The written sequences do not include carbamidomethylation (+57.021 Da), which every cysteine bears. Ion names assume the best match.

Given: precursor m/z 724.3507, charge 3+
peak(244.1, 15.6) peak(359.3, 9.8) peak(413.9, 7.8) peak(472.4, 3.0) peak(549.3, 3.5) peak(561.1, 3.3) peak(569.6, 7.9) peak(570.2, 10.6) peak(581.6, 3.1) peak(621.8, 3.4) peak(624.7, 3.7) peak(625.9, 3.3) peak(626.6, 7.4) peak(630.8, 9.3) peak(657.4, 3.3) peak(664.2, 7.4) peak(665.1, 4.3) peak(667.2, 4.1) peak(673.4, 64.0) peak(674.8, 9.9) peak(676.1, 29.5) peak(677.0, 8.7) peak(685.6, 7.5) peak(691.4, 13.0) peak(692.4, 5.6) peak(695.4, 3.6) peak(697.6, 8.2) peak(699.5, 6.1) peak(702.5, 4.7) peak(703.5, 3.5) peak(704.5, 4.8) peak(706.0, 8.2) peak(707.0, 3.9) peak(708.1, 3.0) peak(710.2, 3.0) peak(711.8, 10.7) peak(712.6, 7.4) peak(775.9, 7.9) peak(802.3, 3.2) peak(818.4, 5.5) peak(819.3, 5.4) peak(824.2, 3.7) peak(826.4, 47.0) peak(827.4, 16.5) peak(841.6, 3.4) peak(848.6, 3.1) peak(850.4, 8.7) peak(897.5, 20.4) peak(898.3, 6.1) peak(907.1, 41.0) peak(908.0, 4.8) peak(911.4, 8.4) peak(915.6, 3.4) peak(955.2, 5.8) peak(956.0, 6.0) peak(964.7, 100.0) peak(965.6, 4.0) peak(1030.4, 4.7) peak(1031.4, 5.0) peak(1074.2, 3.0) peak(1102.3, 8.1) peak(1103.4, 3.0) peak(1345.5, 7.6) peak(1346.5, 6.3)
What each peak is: 244.1 [y2+ +PK] | 359.3 [y3+ +D] | 472.4 [y4+ +L] | 657.4 [y6+ +GQ] | 824.2 [y7+ +S[+79.9663]] | 911.4 [y8+ +S] | 1345.5 [y12+] | 673.4 [y12++] | 826.4 [b8+] | 413.9 [b8++] | 549.3 [b11++ +PSS] | 630.8 [b12++ +Y] | 674.8 [b13++ +S] | 850.4 [b16++ +S[+79.9663]GQ] | 907.1 [b17++ +L] | 964.7 [b18++ +D] | 915.6 [b18-H3PO4++] | 827.4 [b8+ 13C] | 1346.5 [y12+ 13C]
Suggested sequence: GRLELSAVPSSYSS[+79.9663]GQLDPK
Estimated confidence: moderate
Runners-up: GRLELSAVPSSYS[+79.9663]SGQLDPK - very low
The doubt is over which residue is modified.
Protein: glucose-6-phosphate 1-epimerase (At5g57330, A0A178UC08)
Neutral mass: 2170.030 Da

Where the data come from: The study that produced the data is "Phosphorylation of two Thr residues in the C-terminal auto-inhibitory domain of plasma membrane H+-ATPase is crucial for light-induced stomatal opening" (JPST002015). The sample originates from Arabidopsis thaliana. Sample conditions: material: guard cell protoplasts; extract: phosphopeptides (HAMMOC enrichment). Proteins were cut into peptides with trypsin. Instrument | LTQ Orbitrap. Fragments were measured at unit resolution, so match them within 0.5 m/z.